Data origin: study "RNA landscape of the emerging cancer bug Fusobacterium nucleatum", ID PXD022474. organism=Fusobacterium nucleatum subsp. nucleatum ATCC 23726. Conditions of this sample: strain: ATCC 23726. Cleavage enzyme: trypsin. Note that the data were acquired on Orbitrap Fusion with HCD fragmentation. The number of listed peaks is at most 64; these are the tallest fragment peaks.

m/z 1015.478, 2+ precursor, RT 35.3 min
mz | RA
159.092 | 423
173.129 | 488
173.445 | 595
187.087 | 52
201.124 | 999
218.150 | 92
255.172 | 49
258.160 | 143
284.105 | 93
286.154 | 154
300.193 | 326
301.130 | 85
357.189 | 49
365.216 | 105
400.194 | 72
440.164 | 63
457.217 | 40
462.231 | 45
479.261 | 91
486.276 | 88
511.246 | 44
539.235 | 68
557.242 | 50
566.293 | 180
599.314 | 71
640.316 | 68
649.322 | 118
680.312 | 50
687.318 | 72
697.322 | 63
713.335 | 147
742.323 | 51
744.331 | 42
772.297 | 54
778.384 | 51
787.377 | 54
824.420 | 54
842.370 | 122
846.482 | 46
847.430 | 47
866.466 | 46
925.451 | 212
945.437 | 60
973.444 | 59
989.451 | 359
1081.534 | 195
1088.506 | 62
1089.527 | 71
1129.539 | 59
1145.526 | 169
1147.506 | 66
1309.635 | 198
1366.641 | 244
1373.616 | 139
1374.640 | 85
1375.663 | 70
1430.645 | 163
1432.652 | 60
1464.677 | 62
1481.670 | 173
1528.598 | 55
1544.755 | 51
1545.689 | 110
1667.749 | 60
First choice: TVVWNGPMGVFEM(+15.99)SNFAK
Probability correct: 99%
Chemical formula: C92H136N22O26S2 | Calculated monoisotopic mass: 2028.9438 Da
Marked peaks: imm(W) 159.092, a_2 173.129, b_2 201.124, y_2 218.150, int(VW-CO) 258.160, int(VW) 286.154, b_3 300.193, int(WN) 301.130, y_3 365.216, int(VWNG) 457.217, y_4-NH3 462.231, y_4 479.261, b_4 486.276, y_5 566.293, b_6-NH3 640.316, y_12^2 687.318, y_6 713.335, y_7 842.370, y_8 989.451, y_10-CH4SO 1081.534, y_9 1088.506, y_10 1145.526, y_13-CH4SO 1366.641, y_12 1373.616, y_13 1430.645, b_13 1464.677